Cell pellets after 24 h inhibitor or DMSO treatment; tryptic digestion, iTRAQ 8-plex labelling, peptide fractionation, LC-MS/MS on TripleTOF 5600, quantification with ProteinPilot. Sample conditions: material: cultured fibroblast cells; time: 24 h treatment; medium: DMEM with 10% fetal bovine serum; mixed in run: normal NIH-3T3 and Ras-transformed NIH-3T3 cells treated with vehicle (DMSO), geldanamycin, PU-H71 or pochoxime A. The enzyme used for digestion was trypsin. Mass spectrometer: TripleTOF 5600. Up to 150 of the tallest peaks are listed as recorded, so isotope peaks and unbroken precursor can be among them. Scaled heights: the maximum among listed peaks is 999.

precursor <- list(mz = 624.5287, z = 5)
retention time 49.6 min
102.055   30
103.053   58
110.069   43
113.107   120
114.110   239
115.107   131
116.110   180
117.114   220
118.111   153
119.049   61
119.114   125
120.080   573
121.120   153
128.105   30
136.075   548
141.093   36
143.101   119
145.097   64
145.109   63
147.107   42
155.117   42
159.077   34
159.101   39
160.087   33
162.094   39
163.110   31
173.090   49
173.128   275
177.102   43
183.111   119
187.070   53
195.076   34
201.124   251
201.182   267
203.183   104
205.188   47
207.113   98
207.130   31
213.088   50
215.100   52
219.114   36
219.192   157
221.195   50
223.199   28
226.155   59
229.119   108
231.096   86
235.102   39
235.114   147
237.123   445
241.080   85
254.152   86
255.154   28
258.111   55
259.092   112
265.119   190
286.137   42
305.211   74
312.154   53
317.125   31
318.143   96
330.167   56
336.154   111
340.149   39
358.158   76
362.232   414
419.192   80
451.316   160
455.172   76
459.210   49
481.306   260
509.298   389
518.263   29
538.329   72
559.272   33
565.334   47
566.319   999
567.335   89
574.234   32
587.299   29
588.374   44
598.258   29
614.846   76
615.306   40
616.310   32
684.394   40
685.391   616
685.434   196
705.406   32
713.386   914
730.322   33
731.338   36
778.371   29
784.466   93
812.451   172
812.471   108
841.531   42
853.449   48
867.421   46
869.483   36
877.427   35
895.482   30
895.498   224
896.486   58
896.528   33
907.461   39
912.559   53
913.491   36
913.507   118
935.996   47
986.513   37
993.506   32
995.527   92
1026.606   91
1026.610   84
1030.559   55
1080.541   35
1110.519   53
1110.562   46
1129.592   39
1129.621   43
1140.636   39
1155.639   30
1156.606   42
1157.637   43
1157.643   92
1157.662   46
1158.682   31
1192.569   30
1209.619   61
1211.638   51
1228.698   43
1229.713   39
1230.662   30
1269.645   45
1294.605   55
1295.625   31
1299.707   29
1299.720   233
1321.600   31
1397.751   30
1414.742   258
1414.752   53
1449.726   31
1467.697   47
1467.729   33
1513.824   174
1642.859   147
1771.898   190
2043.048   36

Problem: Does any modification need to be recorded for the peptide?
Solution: Yes. Modification list: an iTRAQ 8-plex tag on the N-terminus and an iTRAQ 8-plex tag on K23.

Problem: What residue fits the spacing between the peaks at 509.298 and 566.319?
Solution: It works out to 57.021, which fits glycine (G) (residue mass 57.021).

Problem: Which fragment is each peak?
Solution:
m/z 566.32: b3
m/z 713.39: b4
m/z 685.39: a4
m/z 136.08: immonium Y
m/z 237.12: internal TY-CO
m/z 362.23: b1
m/z 509.30: b2
m/z 173.13: internal VT-CO
m/z 481.31: a2
m/z 201.12: internal VT
m/z 114.11: reporter ion
m/z 1299.72: y9
m/z 895.50: b6-H2O
m/z 117.11: reporter ion
m/z 685.43: y3
m/z 265.12: internal TY
m/z 1771.90: y13
m/z 116.11: reporter ion
m/z 1513.82: y11
m/z 812.45: b5
m/z 451.32: y1
m/z 118.11: reporter ion
m/z 121.12: reporter ion
m/z 1642.86: y12
m/z 115.11: reporter ion
m/z 119.11: reporter ion
m/z 113.11: reporter ion
m/z 183.11: internal VT-H2O
m/z 913.51: b6
m/z 259.09: internal EE
m/z 336.15: internal TYA
m/z 229.12: internal VE
m/z 318.14: internal TYA-H2O
m/z 784.47: a5
m/z 1157.64: y7
m/z 231.10: internal EE-CO
m/z 241.08: internal EE-H2O
m/z 1026.61: y6
m/z 358.16: internal VEE
m/z 614.85: y8²⁺
m/z 305.21: intact tag
m/z 538.33: a3
m/z 145.10: internal AT-CO
m/z 330.17: internal TVE
m/z 312.15: internal TVE-H2O
m/z 187.07: internal DA
m/z 912.56: y5
m/z 1414.75: y10
m/z 215.10: internal VD
m/z 1211.64: y8-NH3
m/z 173.09: internal AT
m/z 459.21: internal TVEE
m/z 936.00: y14²⁺
m/z 588.37: y2
m/z 110.07: immonium H
m/z 1228.70: y8
m/z 841.53: y4
m/z 286.14: internal VDA
m/z 1140.64: y7-NH3
m/z 340.15: internal VEE-H2O
m/z 1129.59: b8-H2O
m/z 986.51: y15²⁺
m/z 2043.05: y16
m/z 159.08: internal DA-CO
m/z 317.13: internal AMN
m/z 102.06: immonium E
m/z 1230.66: b9-H2O

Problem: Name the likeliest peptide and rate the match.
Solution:
1. (itraq8)-GFGFVTYATVEEVDAAMNARPHK(itraq8)	0.99